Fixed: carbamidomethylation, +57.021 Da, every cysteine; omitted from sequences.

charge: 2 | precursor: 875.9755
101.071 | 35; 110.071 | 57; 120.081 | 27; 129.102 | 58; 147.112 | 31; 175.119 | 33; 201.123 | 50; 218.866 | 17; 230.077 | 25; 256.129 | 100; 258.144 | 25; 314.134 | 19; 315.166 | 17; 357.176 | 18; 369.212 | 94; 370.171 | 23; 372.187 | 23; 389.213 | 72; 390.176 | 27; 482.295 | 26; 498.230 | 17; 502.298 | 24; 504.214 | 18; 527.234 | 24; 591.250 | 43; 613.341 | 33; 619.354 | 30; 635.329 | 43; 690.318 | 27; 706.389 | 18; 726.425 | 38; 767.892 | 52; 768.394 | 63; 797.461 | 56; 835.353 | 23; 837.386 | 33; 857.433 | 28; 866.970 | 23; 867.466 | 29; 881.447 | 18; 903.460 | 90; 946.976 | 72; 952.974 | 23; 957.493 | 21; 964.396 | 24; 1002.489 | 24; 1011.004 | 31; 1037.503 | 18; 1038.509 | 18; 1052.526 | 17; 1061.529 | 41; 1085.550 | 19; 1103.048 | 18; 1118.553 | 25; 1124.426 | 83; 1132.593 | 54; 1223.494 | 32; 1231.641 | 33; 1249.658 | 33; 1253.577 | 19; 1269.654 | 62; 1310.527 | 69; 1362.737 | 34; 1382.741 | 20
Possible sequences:
  [Formyl]-VQLLHSQNTSLINQK: probable
Chemical formula: C75H127N23O25; Monoisotopic mass: 1749.9373 Da; Mass error: -0.5 ppm; Bonds covered: 8 of 14; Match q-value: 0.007; Precursor neutral mass: 1749.936 Da; Residues whose order the peaks leave open: V1-Q2, Q7-L11, N13-Q14
Ions assigned: [(147.112, "y1"), (389.213, "y3"), (502.298, "y4"), (1132.593, "y10"), (1269.654, "y11"), (635.329, "y11(2+)"), (1382.741, "y12"), (256.129, "b2"), (369.212, "b3"), (482.295, "b4"), (619.354, "b5"), (706.389, "b6"), (1249.658, "b11"), (1362.737, "b12"), (129.102, "y1-H2O"), (258.144, "y2-NH3"), (372.187, "y3-NH3"), (1118.553, "b10-H2O"), (1231.641, "b11-H2O"), (866.970, "p-H2O(2+)"), (867.466, "p-NH3(2+)"), (101.071, "immonium Q"), (110.071, "immonium H")]

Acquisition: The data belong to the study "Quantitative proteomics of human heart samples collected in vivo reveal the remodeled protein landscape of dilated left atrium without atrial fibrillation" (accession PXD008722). The sample derives from Homo sapiens. Experimental condition: material: right atrium biopsy; clinical group: mitral valve regurgitation; fraction: 3. The proteins had been digested by trypsin. Setup: Q Exactive, HCD.